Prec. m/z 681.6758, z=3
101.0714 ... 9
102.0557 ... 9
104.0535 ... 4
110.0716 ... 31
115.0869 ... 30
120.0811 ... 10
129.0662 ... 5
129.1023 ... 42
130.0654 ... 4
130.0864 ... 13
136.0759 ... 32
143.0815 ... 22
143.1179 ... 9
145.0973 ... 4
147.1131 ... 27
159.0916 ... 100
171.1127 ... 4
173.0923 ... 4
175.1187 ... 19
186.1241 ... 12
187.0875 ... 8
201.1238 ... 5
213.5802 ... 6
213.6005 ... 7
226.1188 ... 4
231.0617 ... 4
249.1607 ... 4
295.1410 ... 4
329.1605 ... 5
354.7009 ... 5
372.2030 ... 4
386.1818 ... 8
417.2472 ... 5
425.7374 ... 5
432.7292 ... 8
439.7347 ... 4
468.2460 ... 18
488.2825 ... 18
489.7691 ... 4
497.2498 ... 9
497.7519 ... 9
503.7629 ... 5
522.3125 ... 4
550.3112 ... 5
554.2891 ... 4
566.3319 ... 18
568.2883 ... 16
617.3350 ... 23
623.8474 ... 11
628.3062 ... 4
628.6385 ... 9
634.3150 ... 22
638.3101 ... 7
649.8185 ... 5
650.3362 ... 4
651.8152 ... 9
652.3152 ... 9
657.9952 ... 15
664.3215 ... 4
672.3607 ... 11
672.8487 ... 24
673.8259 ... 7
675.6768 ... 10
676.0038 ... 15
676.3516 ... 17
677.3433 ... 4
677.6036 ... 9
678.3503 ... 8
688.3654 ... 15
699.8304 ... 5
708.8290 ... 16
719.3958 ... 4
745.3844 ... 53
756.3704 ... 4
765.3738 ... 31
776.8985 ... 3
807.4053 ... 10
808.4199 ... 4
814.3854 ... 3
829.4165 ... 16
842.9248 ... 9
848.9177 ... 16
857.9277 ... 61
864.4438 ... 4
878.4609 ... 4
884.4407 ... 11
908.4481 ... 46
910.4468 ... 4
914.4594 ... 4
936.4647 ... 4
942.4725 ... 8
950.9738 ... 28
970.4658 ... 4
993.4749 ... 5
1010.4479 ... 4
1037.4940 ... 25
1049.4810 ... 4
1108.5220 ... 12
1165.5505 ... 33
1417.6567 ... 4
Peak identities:
159.0916 → immonium W
857.9277 → y17(2+)
745.3844 → y7
908.4481 → y8
1165.5505 → y11
136.0759 → immonium Y
110.0716 → immonium H
765.3738 → y15(2+)
115.0869 → a2
950.9738 → y18(2+)
1037.4940 → y9
634.3150 → y18(3+)
143.0815 → b2
175.1187 → y1
468.2460 → b10(2+)
488.2825 → y4
848.9177 → y17-18(2+)
568.2883 → b12(2+)
829.4165 → y16(2+)
708.8290 → y14(2+)
676.0038 → prec-17(3+)
688.3654 → y6
657.9952 → y19(3+)
1108.5220 → y10
186.1241 → int(GK)
675.6768 → prec-18(3+)
102.0557 → immonium E
652.3152 → y12(2+) iso1
143.1179 → int(IG-28)
651.8152 → y12(2+)
497.2498 → b5-17
101.0714 → int(GA-28)
386.1818 → b4
503.7629 → b11(2+)
417.2472 → y3
649.8185 → b13(2+)
129.0662 → int(GA)
699.8304 → y14-18(2+)
329.1605 → b3
878.4609 → b9
756.3704 → y15-18(2+)
171.1127 → int(IG)
439.7347 → b9(2+)
372.2030 → int(WGK)
Likeliest peptide: AAWGKIGGHGAEYGAEALER
Assignment confidence: almost certain, 99%
Elemental formula: C90H135N27O28
Monoisotopic mass: 2041.9970 Da
Precursor mass error: +4.2 ppm
Explained intensity: 65%
Bond coverage: 16 of 19
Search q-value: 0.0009
Neutral mass: 2042.006 Da

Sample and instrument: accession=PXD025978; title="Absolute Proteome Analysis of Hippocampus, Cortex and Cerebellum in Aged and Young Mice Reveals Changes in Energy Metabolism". The sample material stems from Mus musculus. Cleaved with trypsin. The peptide ions were fragmented by HCD; the mass spectrometer was Q Exactive HF.